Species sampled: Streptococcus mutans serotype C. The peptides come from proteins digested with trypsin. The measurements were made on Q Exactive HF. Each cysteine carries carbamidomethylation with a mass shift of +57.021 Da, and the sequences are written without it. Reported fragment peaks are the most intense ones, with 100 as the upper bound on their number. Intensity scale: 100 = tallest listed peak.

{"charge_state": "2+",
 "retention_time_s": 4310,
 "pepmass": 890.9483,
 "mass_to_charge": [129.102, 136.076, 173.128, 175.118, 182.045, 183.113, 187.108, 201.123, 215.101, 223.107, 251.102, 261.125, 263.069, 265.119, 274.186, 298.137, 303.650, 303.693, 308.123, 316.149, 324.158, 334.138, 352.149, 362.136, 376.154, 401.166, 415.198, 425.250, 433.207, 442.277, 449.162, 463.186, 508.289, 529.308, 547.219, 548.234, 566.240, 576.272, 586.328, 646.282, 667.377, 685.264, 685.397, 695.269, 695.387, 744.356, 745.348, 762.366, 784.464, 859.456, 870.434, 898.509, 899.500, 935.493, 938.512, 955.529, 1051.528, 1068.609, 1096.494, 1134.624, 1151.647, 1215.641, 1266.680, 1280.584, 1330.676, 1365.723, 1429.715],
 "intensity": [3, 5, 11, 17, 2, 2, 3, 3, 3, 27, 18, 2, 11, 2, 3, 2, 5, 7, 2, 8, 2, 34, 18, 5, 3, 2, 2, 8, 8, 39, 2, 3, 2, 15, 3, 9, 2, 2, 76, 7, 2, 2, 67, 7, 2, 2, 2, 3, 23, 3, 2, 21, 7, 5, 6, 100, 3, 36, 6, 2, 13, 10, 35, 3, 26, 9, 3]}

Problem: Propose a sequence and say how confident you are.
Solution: SYTVDM[+15.9949]LGNVVGSPAVR
P(correct): 0.99

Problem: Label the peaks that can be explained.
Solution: 175.118 is y1 +R; 274.186 is y2 +V; 442.277 is y4 +PA; 529.308 is y5 +S; 586.328 is y6 +G; 685.397 is y7 +V; 784.464 is y8 +V; 898.509 is y9 +N; 955.529 is y10 +G; 1068.609 is y11 +L; 1215.641 is y12 +M[+15.9949]; 1330.676 is y13 +D; 251.102 is b2 +SY; 352.149 is b3 +T; 566.240 is b5 +VD; 1096.494 is b10; 425.250 is y4-NH3; 1151.647 is y12-CH4SO; 1266.680 is y13-CH4SO; 334.138 is b3-H2O; 433.207 is b4-H2O; 548.234 is b5-H2O; 695.269 is b6-H2O; 762.366 is b7-CH4SO; 223.107 is a2; 324.158 is a3; 173.128 is internal-TV-CO; 183.113 is internal-TV-H2O; 187.108 is internal-VD-CO; 201.123 is internal-TV; 215.101 is internal-VD; 261.125 is internal-M[+15.9949]L; 263.069 is internal-DM[+15.9949]; 265.119 is internal-YT; 298.137 is internal-TVD-H2O; 316.149 is internal-TVD; 362.136 is internal-VDM[+15.9949]; 376.154 is internal-DM[+15.9949]L; 463.186 is internal-TVDM[+15.9949]; 136.076 is Imm-Y

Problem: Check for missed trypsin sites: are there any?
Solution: The peptide contains none.